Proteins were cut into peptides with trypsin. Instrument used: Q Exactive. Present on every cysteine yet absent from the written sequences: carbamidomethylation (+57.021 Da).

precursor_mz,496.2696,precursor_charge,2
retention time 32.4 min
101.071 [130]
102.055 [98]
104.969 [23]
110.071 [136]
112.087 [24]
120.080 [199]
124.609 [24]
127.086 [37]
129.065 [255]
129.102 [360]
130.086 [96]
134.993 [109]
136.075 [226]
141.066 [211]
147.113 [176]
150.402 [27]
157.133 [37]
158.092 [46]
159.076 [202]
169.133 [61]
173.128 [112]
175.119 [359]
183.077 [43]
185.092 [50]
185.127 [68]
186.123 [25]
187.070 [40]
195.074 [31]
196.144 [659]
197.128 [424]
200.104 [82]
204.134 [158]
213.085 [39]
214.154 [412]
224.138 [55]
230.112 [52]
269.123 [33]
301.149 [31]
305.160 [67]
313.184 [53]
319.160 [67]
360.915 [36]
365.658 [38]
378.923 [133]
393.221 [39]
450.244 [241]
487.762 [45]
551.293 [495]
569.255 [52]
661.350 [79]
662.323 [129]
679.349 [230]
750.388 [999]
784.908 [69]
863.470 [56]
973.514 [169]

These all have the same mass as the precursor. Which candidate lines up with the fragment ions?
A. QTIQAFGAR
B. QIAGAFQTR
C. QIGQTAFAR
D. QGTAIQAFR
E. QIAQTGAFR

E, i.e. QIAQTGAFR. How many b and y ions match? 4 for A, 6 for B, 4 for C, 3 for D and 8 for E.

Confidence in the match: 99%
Identified fragments:
ion	m/z
y1+	175.119
y3+	393.221
y4+	450.244
y5+	551.293
y6+	679.349
y7+	750.388
y8+	863.470
b3+	313.184
y1-NH3+	158.092
y2-NH3+	305.160
y6-NH3+	662.323
b2-H2O+	224.138
a1+	101.071
a2+	214.154
internal GA	129.065
internal TG-H2O	141.066
internal IA-CO	157.133
internal TG	159.076
internal IA	185.127
internal AQ	200.104
internal QT	230.112
internal AQT	301.149
R-NH3 immonium	112.087
F immonium	120.080